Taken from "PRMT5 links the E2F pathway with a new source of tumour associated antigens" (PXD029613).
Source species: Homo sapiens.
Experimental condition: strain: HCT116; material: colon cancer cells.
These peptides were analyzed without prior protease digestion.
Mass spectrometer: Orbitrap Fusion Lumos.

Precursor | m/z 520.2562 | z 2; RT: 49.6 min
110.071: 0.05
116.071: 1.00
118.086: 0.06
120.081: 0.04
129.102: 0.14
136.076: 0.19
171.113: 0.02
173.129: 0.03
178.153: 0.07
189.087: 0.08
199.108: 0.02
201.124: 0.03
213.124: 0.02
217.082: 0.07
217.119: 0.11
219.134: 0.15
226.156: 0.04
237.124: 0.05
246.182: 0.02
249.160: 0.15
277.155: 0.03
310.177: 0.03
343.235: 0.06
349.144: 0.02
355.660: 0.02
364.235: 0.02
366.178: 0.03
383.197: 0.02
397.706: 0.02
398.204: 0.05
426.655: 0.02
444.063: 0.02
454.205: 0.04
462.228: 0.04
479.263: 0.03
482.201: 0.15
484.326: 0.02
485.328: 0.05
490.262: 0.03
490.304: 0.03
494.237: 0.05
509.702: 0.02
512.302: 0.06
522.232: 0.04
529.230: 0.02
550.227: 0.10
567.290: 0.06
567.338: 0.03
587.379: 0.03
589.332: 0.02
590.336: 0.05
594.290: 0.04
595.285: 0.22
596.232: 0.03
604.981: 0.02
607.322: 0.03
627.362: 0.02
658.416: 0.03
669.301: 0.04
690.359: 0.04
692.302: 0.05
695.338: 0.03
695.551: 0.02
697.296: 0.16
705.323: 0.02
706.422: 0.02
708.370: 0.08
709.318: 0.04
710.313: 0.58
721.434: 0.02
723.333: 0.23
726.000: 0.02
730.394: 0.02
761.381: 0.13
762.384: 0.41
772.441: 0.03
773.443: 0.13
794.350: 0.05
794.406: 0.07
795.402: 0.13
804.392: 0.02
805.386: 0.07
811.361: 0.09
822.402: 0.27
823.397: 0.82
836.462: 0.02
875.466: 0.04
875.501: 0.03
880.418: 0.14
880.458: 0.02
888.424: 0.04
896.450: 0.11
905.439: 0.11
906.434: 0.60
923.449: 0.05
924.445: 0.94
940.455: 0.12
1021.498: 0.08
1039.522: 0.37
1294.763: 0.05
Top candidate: SEGAHLDITP (very strong)
Mods: none | Species: Homo sapiens
Labelled peaks: 116.071 y1, 217.119 y2, 217.082 b2, 482.201 b5, 595.285 b6, 710.313 b7, 355.660 b7²⁺, 823.397 b8, 924.445 b9, 199.108 y2-H2O, 692.302 b7-H2O, 805.386 b8-H2O, 906.434 b9-H2O, 189.087 a2, 454.205 a5, 567.290 a6, 795.402 a8, 896.450 a9, 366.178 int. HLD, 479.263 int. HLDI, 110.071 Imm-H